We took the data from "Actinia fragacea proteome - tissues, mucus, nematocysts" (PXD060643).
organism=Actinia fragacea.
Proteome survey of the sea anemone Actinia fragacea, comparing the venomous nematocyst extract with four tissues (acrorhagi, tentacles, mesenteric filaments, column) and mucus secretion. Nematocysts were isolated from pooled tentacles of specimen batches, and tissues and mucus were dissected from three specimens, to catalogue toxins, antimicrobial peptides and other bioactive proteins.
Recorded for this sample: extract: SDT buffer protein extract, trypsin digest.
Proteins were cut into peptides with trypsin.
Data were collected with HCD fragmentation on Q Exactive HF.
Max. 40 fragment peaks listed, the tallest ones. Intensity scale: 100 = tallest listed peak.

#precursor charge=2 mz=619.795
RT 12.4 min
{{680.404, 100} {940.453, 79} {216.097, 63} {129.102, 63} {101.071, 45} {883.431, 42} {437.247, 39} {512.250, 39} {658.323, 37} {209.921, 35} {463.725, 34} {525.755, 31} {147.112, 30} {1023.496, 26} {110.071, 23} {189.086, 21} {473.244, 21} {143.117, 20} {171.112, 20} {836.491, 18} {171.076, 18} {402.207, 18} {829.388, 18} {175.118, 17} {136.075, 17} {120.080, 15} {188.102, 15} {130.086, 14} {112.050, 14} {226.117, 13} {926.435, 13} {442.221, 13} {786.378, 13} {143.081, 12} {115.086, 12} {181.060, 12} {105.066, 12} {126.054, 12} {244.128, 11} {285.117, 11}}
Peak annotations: immonium Q at 101.07, y1-H2O at 129.10, y1-NH3 at 130.09, y1 at 147.11, a2 at 188.10, b2 at 216.10, y8++ at 463.73, y9++ at 512.25, y7 at 829.39, y8 at 926.44, y9 at 1023.50
Assignment: SQPPPETPEEK
ID confidence: more likely than not
Observed mass: 1237.575 Da